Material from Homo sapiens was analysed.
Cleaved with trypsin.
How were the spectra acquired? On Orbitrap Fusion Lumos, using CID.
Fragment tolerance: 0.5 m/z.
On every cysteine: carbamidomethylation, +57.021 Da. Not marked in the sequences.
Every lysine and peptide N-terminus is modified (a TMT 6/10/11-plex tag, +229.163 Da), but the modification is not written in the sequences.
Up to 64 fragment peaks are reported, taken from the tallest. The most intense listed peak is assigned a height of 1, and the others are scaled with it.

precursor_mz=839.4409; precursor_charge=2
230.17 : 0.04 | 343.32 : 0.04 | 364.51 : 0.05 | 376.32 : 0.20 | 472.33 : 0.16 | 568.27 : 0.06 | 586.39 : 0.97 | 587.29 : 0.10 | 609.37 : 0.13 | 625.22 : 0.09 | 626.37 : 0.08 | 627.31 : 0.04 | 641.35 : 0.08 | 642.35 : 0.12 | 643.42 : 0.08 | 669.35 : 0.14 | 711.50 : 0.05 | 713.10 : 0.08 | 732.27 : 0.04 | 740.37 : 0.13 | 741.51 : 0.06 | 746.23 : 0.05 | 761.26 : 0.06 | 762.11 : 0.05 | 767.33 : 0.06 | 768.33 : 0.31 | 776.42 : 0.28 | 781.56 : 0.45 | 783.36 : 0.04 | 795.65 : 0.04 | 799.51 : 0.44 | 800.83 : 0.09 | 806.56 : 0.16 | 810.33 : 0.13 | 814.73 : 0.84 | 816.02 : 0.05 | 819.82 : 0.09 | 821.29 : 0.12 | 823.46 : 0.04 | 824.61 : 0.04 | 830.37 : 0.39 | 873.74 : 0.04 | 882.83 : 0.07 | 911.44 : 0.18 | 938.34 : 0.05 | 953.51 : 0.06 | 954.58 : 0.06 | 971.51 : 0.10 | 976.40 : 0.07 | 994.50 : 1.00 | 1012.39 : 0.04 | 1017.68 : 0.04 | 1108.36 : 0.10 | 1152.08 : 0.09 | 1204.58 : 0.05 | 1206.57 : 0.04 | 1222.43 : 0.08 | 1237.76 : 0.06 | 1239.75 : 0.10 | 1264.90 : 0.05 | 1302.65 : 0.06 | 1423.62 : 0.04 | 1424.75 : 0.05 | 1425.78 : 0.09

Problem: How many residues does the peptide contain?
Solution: Peptide length = 10 residues.

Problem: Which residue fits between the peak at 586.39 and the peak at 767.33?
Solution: Observed difference: 180.94. Matching residue: threonine (T) with phosphorylation. Residue mass: 181.01.

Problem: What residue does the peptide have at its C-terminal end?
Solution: Lysine, i.e. K.

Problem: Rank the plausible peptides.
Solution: LEHMGNT[+79.9663]PLK
Assignment confidence: almost certain
Runners-up: n/a

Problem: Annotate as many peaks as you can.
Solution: y1 376.32, y3 586.39, y4 767.33, y6 938.34, y8 1206.57, b1 343.32, b2 472.33, b3 609.37, b4 740.37, b6 911.44, b9 1302.65, y4-H3PO4 669.35, y5-H3PO4 783.36, y7-H3PO4 971.51, y9-H3PO4 1237.76, b7-H3PO4 994.50, b9-H3PO4 1204.58, parent-H2O^2+ 830.37, y3 isotope 587.29, b4 isotope 741.51

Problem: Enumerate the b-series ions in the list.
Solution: b1, b2, b3, b4, b6 and b9.